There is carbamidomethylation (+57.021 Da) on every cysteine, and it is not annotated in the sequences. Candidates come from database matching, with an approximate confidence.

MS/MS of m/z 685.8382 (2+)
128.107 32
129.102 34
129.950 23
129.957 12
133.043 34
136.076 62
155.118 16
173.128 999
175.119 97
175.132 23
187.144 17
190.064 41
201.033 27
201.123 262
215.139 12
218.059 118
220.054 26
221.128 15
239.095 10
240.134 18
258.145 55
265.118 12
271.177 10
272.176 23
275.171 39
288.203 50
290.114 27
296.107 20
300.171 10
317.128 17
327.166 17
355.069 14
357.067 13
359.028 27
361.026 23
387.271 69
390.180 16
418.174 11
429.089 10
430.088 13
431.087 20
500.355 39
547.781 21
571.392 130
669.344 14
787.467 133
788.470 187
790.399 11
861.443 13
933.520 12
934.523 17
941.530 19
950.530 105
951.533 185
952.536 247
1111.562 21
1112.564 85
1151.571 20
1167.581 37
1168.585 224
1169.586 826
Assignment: TFNFAQETSIGR (prob. 70%)
Neutral mass: 1369.662 Da
Annotated peaks:
128.107 32 unassigned
129.102 34 unassigned
129.950 23 unassigned
129.957 12 unassigned
133.043 34 unassigned
136.076 62 unassigned
155.118 16 unassigned
173.128 999 unassigned
175.119 97 y1
175.132 23 unassigned
187.144 17 unassigned
190.064 41 unassigned
201.033 27 unassigned
201.123 262 unassigned
215.139 12 unassigned
218.059 118 unassigned
220.054 26 unassigned
221.128 15 a2
239.095 10 unassigned
240.134 18 unassigned
258.145 55 unassigned
265.118 12 unassigned
271.177 10 unassigned
272.176 23 unassigned
275.171 39 unassigned
288.203 50 unassigned
290.114 27 unassigned
296.107 20 unassigned
300.171 10 unassigned
317.128 17 unassigned
327.166 17 unassigned
355.069 14 unassigned
357.067 13 unassigned
359.028 27 unassigned
361.026 23 unassigned
387.271 69 unassigned
390.180 16 unassigned
418.174 11 unassigned
429.089 10 unassigned
430.088 13 unassigned
431.087 20 unassigned
500.355 39 unassigned
547.781 21 unassigned
571.392 130 unassigned
669.344 14 unassigned
787.467 133 unassigned
788.470 187 unassigned
790.399 11 y7
861.443 13 y8
933.520 12 unassigned
934.523 17 unassigned
941.530 19 unassigned
950.530 105 unassigned
951.533 185 unassigned
952.536 247 unassigned
1111.562 21 unassigned
1112.564 85 unassigned
1151.571 20 unassigned
1167.581 37 unassigned
1168.585 224 unassigned
1169.586 826 unassigned
Further peaks fit a co-eluting peptide: TVGCYTDAIVLR, charge 2, m/z 684.35; its peaks: b2 201.123, b3 258.145, y2 288.203, y3 387.271, b4 418.174, y4 500.355, y5 571.392, y7 787.467, y8 950.530, y10 1167.581

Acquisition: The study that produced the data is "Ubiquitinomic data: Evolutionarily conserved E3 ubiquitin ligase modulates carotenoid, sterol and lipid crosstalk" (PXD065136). The analysed material came from Phaffia rhodozyma. Sample conditions: strain: CBS 6938; material: cells; time: 12 h culture; extract: K-ε-GG ubiquitin remnant peptide enrichment. Protein cleavage by trypsin. How were the spectra acquired? On Q Exactive HF-X, using HCD.